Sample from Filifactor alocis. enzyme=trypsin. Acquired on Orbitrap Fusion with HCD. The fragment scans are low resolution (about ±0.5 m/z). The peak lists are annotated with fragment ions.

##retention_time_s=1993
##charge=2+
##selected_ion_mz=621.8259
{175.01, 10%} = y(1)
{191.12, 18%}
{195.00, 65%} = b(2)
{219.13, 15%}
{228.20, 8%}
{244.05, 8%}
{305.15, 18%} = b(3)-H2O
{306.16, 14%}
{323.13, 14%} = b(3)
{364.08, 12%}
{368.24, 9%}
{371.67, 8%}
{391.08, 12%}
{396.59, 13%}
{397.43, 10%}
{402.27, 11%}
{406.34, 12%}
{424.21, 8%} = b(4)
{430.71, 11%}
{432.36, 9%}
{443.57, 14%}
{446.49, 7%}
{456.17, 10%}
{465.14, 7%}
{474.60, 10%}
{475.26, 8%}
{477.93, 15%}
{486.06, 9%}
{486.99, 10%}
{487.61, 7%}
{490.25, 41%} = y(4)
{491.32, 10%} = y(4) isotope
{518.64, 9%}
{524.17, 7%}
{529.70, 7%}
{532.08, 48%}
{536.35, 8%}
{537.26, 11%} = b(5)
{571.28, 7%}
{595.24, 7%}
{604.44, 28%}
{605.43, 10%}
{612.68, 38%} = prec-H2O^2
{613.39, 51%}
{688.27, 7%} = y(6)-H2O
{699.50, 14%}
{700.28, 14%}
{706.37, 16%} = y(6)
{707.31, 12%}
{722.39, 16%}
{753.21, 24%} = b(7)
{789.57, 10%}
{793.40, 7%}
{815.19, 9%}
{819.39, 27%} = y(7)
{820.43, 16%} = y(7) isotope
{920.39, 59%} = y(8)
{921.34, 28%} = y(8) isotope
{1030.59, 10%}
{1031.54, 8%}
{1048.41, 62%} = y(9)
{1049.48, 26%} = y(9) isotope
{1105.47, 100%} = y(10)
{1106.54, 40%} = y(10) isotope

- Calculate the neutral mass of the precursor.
  The calculation (m/z − 1.00728) × 2 returns 1241.637 Da.

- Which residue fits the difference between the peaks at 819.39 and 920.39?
  The difference is 101.00, which corresponds to threonine (T), residue mass 101.05.

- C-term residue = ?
  R, that is, arginine.

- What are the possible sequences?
  - HGQTITDITTR | confident, 99%